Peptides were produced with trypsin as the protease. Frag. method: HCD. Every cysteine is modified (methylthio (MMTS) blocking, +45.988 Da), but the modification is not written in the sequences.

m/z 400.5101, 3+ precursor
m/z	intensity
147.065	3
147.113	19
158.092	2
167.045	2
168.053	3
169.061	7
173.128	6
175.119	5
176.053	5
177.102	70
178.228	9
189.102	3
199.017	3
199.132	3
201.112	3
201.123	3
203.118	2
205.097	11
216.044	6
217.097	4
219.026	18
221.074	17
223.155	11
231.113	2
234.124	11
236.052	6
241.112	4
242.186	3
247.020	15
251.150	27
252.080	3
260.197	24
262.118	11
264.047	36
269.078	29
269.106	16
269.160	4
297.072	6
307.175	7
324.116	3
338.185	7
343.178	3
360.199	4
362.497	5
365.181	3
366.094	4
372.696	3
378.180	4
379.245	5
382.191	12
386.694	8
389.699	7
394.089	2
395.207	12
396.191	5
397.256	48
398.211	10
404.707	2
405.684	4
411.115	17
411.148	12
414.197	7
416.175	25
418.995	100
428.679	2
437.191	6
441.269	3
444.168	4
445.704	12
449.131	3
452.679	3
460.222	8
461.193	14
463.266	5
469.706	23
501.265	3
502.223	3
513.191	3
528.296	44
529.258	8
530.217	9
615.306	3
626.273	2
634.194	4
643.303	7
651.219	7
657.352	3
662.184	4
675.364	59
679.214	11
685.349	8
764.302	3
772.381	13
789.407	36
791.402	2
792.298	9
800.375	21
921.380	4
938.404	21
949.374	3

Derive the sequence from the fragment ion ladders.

A neutral mass of 1198.508 Da follows from the precursor at m/z 400.5101 with charge 3+.

Starting from water plus a proton (19.018), the y series reads from the C-terminus:
y1 147.113: +128.095 = K
y2 260.197: +113.084 = L/I
y3 397.256: +137.059 = H
y4 528.296: +131.040 = M
y5 675.364: +147.068 = F
y6 789.407: +114.043 = N
y7 938.404: +148.997 = C(+45.99)
What is left from the last y ion to MH+: 261.11 = a gap that may be F + N (this step gives no order)

With a proton (1.007) as the starting point, the b ladder from the N-terminus reads:
b? 262.118: +261.111 = a gap that may be F + N (this step gives no order)
b? 411.115: +148.997 = C(+45.99)

That gives [261.111 Da]CNFMHLK; these steps do not settle the rest. L is written for L/I.

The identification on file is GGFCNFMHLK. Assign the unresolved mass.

261.111: GGF, 261.111 by calculation
Whole peptide: calculated 1198.509 Da, measured 1198.508.

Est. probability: 0.99
Ion assignments:
- 147.11: y1
- 199.13: y3(2+)
- 234.12: a3
- 242.19: y2-H2O
- 260.20: y2
- 262.12: b3
- 338.19: y5(2+)
- 362.50: y8(3+)
- 379.25: y3-H2O
- 382.19: int MHL
- 386.69: y6-NH3(2+)
- 395.21: y6(2+)
- 397.26: y3
- 411.12: b4
- 416.18: int FMH
- 461.19: y7-NH3(2+)
- 469.71: y7(2+)
- 528.30: y4
- 529.26: int FMHL
- 530.22: int NFMH
- 675.36: y5
- 772.38: y6-NH3
- 789.41: y6
- 921.38: y7-NH3
- 938.40: y7